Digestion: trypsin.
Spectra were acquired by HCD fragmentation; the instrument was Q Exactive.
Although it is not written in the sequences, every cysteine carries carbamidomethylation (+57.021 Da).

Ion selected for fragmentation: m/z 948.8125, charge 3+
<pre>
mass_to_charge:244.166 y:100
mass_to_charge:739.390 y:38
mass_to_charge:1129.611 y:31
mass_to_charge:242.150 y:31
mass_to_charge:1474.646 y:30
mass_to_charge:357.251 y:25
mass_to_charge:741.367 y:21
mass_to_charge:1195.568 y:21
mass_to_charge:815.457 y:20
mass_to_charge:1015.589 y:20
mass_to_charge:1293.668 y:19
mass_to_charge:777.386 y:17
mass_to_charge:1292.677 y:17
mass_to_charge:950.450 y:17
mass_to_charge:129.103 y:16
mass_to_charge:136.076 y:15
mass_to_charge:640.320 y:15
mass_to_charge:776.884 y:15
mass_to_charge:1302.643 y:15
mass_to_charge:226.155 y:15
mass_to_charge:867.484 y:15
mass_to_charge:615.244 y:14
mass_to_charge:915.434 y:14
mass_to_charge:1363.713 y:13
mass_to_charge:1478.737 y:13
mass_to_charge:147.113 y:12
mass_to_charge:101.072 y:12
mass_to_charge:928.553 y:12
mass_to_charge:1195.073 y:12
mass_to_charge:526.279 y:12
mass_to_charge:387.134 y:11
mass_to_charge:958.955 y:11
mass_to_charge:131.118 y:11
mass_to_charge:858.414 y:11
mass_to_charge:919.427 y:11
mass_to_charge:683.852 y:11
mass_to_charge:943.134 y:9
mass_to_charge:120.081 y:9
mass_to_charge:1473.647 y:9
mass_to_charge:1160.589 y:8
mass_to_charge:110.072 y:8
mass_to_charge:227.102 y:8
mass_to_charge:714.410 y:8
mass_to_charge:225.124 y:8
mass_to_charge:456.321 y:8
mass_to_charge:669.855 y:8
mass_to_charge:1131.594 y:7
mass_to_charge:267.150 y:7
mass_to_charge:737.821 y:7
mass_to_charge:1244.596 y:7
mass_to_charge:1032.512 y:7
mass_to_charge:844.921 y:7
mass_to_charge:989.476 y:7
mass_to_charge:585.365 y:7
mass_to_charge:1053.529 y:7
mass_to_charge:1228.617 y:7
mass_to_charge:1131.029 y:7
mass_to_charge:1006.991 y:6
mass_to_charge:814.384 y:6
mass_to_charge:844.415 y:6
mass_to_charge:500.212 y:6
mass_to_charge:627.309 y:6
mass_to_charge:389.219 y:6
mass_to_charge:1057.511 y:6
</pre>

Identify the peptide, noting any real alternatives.
IQFHNVKPECLDAYNSLTEEVLPK (99%)

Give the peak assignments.
244.17 (y_2), 739.39 (b_6), 1129.61 (y_10), 242.15 (b_2), 357.25 (y_3), 741.37 (b_12²⁺), 1195.57 (b_20²⁺+i), 815.46 (y_7), 777.39 (b_13²⁺+i), 1292.68 (y_11), 129.10 (y_1-H2O), 136.08 (immonium Y), 640.32 (b_5), 776.88 (b_13²⁺), 226.16 (y_2-H2O), 867.48 (b_7), 615.24 (internal PECLD), 915.43 (b_15²⁺), 1363.71 (y_12), 1478.74 (y_13), 147.11 (y_1), 101.07 (immonium Q), 1195.07 (b_20²⁺), 526.28 (b_4), 387.13 (internal PEC), 958.96 (b_16²⁺), 858.41 (b_14²⁺), 683.85 (b_11²⁺), 943.13 (parent-NH3³⁺), 120.08 (immonium F), 110.07 (immonium H), 227.10 (internal PE), 714.41 (y_6), 225.12 (b_2-NH3), 456.32 (y_4), 1244.60 (b_21²⁺), 989.48 (y_17²⁺), 585.37 (y_5), 1053.53 (y_18²⁺), 1228.62 (y_21²⁺), 1006.99 (b_17-NH3²⁺), 627.31 (b_10²⁺), 389.22 (b_3), 1057.51 (b_18-NH3²⁺)

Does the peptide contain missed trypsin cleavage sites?
There are none.

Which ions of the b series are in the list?
b2, b3, b4, b5, b6, b7, b10, b11, b12, b13, b14, b15, b16, b20 and b21.

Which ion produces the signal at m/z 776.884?
The ion b_13²⁺ accounts for m/z 776.884: the first 13 residues (IQFHNVKPECLDA), charge 2+.